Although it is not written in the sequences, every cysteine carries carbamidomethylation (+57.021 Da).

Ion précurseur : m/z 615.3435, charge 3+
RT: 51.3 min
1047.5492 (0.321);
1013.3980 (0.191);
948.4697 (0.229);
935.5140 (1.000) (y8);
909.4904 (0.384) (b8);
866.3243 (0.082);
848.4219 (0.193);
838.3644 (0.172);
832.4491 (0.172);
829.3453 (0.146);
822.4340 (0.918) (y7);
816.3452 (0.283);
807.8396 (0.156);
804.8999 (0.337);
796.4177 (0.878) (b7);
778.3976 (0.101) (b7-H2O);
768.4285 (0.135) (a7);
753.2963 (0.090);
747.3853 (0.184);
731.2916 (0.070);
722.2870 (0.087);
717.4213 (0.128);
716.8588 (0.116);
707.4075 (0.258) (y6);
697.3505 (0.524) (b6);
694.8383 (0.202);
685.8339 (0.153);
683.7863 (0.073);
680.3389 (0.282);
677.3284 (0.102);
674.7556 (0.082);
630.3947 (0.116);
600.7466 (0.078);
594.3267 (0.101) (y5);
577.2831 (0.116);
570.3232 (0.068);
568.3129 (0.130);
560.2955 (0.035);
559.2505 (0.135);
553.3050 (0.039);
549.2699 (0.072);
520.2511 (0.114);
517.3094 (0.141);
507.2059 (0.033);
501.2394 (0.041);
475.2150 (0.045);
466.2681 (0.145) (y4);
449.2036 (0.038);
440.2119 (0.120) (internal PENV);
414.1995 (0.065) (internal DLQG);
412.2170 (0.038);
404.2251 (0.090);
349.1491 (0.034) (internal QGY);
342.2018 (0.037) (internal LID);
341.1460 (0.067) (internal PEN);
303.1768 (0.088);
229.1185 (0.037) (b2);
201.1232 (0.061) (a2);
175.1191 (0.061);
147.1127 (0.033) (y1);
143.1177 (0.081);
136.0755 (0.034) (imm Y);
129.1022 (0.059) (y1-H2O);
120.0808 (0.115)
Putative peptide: DLKPENVLIDLQGYVK
Match confidence: almost certain, 99%
Formula: C84H138N20O26; Matched intensity: 47%; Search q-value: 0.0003; Protein: cGMP-dependent protein kinase (PPAR00522_LOCUS3358, A0A7S0USJ8); Order not shown by the fragments: D1-L2, K3-N6, G13-V15

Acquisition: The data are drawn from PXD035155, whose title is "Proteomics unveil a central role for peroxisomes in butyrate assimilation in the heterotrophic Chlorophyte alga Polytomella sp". Source organism: Polytomella sp. SAG 198.80. Digestion enzyme: trypsin. Instrument used: Q Exactive HF.